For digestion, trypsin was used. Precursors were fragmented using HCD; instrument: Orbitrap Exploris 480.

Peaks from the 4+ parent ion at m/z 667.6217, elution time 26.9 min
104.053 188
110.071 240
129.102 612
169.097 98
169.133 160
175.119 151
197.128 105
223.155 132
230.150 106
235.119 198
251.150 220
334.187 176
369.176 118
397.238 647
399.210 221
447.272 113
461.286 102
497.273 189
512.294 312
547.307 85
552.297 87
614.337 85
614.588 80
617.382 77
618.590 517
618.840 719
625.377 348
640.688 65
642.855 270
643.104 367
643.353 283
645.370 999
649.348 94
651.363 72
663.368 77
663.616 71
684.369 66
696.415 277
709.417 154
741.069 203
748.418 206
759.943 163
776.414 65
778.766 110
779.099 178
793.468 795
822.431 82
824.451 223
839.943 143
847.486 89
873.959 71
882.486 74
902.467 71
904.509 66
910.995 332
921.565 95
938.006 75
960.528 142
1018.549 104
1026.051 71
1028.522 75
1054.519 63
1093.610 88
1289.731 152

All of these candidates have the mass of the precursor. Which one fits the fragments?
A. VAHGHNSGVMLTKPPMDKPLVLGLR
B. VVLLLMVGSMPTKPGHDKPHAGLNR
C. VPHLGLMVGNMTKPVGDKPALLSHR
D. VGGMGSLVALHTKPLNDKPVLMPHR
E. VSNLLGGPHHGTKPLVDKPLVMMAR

Best fit: C
Matching the b and y ions to the spectrum gives 1 for A, 2 for B, 34 for C, 1 for D and 1 for E.

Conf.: very strong, 99%
Assigned peaks: 645.370 = y12++; 793.468 = y7+; 618.840 = y23++++ iso1; 397.238 = y7++; 618.590 = y23++++; 643.104 = y24++++ iso1; 625.377 = y5+; 910.995 = y17++; 512.294 = y4+; 643.353 = y24++++ iso2; 696.415 = y6+; 642.855 = y24++++; 110.071 = H immonium; 824.451 = y23+++; 399.210 = y3+; 251.150 = int(HL); 748.418 = b7+; 741.069 = y21+++; 235.119 = int(PH); 497.273 = int(PVGDK); 104.053 = M immonium; 779.099 = y22+++ iso1; 334.187 = b3+; 759.943 = y14++; 169.133 = a2+; 709.417 = y13++; 1289.731 = y12+; 175.119 = y1+; 960.528 = y18++; 223.155 = int(HL-CO); 369.176 = int(PVGD); 447.272 = b4+; 778.766 = y22+++; 230.150 = int(TK); 197.128 = b2+; 1018.549 = b10+; 461.286 = y8++; 169.097 = int(PA); 921.565 = y8+; 649.348 = int(PHLGLM); 847.486 = b8+; 1093.610 = y10+; 547.307 = y10++; 663.368 = p-NH3++++; 617.382 = b6+; 938.006 = b18++; 882.486 = y16++; 873.959 = b17++; 1026.051 = y19++; 663.616 = p-NH3++++ iso1; 684.369 = y19+++; 904.509 = b9+; 640.688 = y18+++